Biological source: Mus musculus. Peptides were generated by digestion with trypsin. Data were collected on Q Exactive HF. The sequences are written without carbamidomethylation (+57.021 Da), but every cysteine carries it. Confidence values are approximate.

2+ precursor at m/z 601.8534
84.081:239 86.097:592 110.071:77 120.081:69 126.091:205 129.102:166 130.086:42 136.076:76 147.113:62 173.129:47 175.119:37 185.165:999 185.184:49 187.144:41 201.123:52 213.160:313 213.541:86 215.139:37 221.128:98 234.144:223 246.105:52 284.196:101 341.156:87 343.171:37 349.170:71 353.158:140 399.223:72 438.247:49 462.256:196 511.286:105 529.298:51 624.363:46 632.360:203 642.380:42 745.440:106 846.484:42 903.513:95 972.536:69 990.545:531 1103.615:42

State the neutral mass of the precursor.
It is 1201.692 Da, since (m/z − 1.00728) × 2 gives that value.

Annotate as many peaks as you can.
185.17 = a2, 86.10 = immonium L/I, 990.55 = y9, 213.16 = b2, 84.08 = immonium K-NH3, 234.14 = y2, 126.09 = immonium K(ac)-NH3, 632.36 = y5, 462.26 = y4, 129.10 = y1-H2O, 745.44 = y6, 284.20 = LK(ac) internal, 903.51 = y8, 399.22 = K(ac)LD internal, 349.17 = y3, 972.54 = y9-H2O, 147.11 = y1, 201.12 = LS internal, 173.13 = LS-CO internal, 130.09 = y1-NH3, 846.48 = y7, 187.14 = TL-CO internal, 215.14 = TL internal

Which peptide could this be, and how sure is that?
VLSGTLK(ac)LDSK (prob. 0.99)